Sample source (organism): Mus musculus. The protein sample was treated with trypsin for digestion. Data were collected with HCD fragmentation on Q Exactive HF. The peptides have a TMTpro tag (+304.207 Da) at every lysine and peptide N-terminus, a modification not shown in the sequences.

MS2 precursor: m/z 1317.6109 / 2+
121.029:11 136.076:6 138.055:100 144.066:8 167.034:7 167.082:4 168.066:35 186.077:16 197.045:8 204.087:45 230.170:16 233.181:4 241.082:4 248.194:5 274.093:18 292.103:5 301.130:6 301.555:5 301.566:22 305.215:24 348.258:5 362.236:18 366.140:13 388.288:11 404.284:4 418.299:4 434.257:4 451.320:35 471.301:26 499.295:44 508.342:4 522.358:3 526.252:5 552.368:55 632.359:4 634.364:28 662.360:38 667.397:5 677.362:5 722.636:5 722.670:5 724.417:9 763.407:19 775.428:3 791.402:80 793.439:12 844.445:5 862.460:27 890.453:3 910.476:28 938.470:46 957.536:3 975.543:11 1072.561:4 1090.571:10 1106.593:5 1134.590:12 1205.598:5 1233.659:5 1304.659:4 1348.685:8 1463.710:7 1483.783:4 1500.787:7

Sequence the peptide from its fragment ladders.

The 2+ precursor at m/z 1317.6109 corresponds to a neutral mass of 2633.207 Da.

Take water plus a proton (19.018) as the start and read the y series from the C-terminus:
y1 451.320: +432.302 = K(+304.21)
y2 552.368: +101.048 = T
y3 667.397: +115.029 = D
y4 724.417: +57.020 = G
From the last y ion up to MH+: 1909.80 = a gap (residues unknown)

b series (read from the N-terminus; start 1.007, a proton):
b1 362.236: +361.229 = G with the terminal +304.21
b2 499.295: +137.059 = H
b3 662.360: +163.065 = Y
b4 791.402: +129.042 = E
b5 938.470: +147.068 = F
b7 1134.590: +196.120 = possibly P + V
b8 1233.659: +99.069 = V
b9 1348.685: +115.026 = D
b10 1463.710: +115.025 = D

b 1463.710 plus y 724.417 differs from the neutral mass plus two protons by 447.09 = a gap (residues unknown)

These steps get as far as GHYEF(196.120 Da)VDD(447.09 Da)GDTK, leaving the gaps open.

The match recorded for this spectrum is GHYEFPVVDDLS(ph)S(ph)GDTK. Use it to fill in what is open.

196.120 = PV (calculated 196.121)
447.09 = LS(ph)S(ph) (calculated 447.081)
Calculated mass 2633.195 Da; observed 2633.207 Da.

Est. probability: 0.99
Fragment ions:
* 451.320 = y1 +K
* 552.368 = y2 +T
* 667.397 = y3 +D
* 724.417 = y4 +G
* 362.236 = b1 +G
* 499.295 = b2 +H
* 662.360 = b3 +Y
* 791.402 = b4 +E
* 938.470 = b5 +F
* 1134.590 = b7 +PV
* 1233.659 = b8 +V
* 1348.685 = b9 +D
* 1463.710 = b10 +D
* 793.439 = y5-H3PO4
* 471.301 = a2
* 634.364 = a3
* 763.407 = a4
* 910.476 = a5
* 1106.593 = a7
* 301.130 = internal-HY
* 526.252 = internal-PVVDD
* 136.076 = imm. Y
* 305.215 = whole tag